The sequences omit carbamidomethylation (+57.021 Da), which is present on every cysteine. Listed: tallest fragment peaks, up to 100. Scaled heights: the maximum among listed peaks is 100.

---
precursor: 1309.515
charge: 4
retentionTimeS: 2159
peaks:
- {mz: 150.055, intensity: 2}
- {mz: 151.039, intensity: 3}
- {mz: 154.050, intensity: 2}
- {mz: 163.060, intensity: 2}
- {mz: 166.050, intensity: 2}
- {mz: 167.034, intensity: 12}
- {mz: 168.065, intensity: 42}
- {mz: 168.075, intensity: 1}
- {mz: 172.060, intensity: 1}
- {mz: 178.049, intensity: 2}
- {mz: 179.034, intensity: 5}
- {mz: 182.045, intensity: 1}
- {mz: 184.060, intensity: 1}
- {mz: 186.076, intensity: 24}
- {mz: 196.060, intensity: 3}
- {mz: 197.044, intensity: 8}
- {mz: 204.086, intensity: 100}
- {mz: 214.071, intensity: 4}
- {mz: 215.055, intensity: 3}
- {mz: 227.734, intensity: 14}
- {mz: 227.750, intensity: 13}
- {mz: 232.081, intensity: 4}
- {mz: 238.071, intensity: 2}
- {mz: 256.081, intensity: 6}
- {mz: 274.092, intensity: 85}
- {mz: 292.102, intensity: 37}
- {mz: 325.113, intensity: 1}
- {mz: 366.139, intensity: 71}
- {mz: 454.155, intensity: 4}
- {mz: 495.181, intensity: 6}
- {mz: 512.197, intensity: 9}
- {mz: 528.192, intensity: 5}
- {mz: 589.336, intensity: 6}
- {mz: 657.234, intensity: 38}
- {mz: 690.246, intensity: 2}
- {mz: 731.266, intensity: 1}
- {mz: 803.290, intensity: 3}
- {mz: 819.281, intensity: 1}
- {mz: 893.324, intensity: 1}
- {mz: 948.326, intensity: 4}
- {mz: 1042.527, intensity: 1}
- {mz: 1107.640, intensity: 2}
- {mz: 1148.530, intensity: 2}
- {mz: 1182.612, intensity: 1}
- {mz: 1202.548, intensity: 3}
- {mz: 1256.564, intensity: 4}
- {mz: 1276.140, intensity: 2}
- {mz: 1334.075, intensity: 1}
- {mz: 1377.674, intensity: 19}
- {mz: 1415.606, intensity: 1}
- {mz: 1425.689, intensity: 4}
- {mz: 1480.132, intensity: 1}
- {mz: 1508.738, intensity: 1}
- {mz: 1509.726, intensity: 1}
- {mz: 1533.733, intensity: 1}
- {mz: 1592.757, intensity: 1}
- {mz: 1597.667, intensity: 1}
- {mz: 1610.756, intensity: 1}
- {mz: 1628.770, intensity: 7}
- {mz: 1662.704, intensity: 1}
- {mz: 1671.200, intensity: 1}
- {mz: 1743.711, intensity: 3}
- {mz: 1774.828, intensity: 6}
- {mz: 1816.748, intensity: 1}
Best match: NESLETYPLTMK, glycosylated (about 3809 Da of glycan, composition uncertain), 0.90
Ions assigned:
168.065	HexNAc-2H2O
186.076	HexNAc-H2O
204.086	HexNAc
274.092	NeuAc-H2O
292.102	NeuAc
366.139	HexHexNAc
512.197	HexHexNAcFuc
528.192	Hex2HexNAc
589.336	y_5
657.234	HexHexNAcNeuAc
1148.530	b_10
1182.612	y_10
1425.689	Y0
1628.770	Y1
1774.828	Y1+Fuc

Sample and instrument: The peptides result from digestion with trypsin. Fragmentation method: HCD.